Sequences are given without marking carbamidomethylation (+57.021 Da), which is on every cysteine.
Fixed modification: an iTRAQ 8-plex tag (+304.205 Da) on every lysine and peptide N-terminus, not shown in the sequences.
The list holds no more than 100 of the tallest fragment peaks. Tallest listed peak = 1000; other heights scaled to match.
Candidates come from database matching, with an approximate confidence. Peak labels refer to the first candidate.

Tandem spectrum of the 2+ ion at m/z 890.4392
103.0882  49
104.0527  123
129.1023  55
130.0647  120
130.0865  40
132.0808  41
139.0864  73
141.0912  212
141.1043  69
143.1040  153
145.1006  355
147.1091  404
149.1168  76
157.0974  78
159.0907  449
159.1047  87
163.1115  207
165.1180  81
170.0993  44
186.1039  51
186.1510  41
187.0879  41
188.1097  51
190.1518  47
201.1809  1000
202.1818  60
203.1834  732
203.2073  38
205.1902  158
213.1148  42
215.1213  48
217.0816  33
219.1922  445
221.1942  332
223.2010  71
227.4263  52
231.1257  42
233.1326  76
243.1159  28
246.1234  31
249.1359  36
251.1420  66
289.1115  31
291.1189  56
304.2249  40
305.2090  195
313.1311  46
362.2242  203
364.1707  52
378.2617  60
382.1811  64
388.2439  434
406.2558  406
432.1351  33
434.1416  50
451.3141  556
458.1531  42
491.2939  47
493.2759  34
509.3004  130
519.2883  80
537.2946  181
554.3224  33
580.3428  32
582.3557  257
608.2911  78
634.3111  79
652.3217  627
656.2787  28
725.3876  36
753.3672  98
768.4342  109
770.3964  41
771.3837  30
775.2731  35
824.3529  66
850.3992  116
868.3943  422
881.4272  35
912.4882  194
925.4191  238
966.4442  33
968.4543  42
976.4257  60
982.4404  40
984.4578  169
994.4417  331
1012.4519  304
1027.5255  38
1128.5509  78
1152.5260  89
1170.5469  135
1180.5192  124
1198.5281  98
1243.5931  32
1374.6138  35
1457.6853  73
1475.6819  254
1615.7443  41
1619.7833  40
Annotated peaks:
652.3217  b3
451.3141  y1
159.0907  W immonium
868.3943  b5
406.2558  b1
994.4417  b7-H2O
1012.4519  b7
582.3557  y2
925.4191  b6
305.2090  tag ion
912.4882  y5
537.2946  b2
984.4578  a7
509.3004  a2
1180.5192  b8-H2O
104.0527  M immonium
850.3992  b5-H2O
768.4342  y3
753.3672  b4
1198.5281  b8
519.2883  b2-H2O
634.3111  b3-H2O
1128.5509  y7
378.2617  a1
1027.5255  y6
1374.6138  y9
881.4272  p-H2O++
1243.5931  y8
Interpretation: TMDTDGSWMK
How sure: firm, 99%
Also possible: none
Modifications: only the fixed ones; Error: -8.7 ppm; Bonds covered: 9 of 9; Measured neutral mass: 1778.864 Da

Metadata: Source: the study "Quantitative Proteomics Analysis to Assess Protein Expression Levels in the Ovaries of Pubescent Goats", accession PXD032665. Species of origin: Capra hircus. Experimental condition: strain: Anhui white goat; material: ovary; itraq mix: prepubertal and pubertal ovaries. The peptides result from digestion with trypsin. Measured on Q Exactive HF.